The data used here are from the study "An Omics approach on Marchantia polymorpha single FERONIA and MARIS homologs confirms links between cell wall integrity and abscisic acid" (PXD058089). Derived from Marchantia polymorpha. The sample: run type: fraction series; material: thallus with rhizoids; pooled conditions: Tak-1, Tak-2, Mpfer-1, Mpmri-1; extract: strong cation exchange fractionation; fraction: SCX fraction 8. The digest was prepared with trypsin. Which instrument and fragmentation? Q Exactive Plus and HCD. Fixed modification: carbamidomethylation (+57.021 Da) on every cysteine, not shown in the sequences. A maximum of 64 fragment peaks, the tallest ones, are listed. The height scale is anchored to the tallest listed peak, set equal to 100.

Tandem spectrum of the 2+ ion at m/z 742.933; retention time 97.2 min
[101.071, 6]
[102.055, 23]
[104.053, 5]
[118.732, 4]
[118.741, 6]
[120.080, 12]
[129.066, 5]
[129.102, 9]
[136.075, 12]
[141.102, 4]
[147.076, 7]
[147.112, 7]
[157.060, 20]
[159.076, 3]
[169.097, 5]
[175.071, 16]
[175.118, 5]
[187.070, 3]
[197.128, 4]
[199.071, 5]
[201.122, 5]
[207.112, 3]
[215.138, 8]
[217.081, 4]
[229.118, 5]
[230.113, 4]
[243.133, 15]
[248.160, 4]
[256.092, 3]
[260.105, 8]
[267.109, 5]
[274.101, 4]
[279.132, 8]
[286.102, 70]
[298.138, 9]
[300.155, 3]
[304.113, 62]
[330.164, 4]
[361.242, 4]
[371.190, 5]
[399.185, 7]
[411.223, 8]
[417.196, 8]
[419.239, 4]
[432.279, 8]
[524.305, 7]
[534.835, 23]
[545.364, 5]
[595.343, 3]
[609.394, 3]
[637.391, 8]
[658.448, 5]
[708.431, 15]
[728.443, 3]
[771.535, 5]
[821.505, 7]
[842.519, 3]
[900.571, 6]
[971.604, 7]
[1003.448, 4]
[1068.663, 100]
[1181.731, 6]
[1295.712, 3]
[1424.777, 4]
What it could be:
1. SSELPAELLLALTK (0.99)
Bond coverage: 12 of 13
Source protein: RNA helicase (AXG93_223s1020, A0A176W7Y6)
Neutral mass: 1483.851 Da
Stretches of unproven order: none
Peak assignments: 102.055 is imm. E; 129.102 is y1-H2O; 141.102 is int(PA-CO); 147.076 is a2; 147.112 is y1; 157.060 is b2-H2O; 169.097 is int(PA); 175.071 is b2; 197.128 is int(LT-H2O); 199.071 is int(SE-H2O); 215.138 is int(LT); 217.081 is int(SE); 243.133 is int(EL); 248.160 is y2; 286.102 is b3-H2O; 298.138 is int(PAE); 304.113 is b3; 330.164 is int(SEL); 361.242 is y3; 399.185 is b4-H2O; 411.223 is int(ELPA); 417.196 is b4; 432.279 is y4; 524.305 is int(PAELL); 534.835 is y10++; 545.364 is y5; 637.391 is int(PAELLL); 658.448 is y6; 771.535 is y7; 900.571 is y8; 971.604 is y9; 1068.663 is y10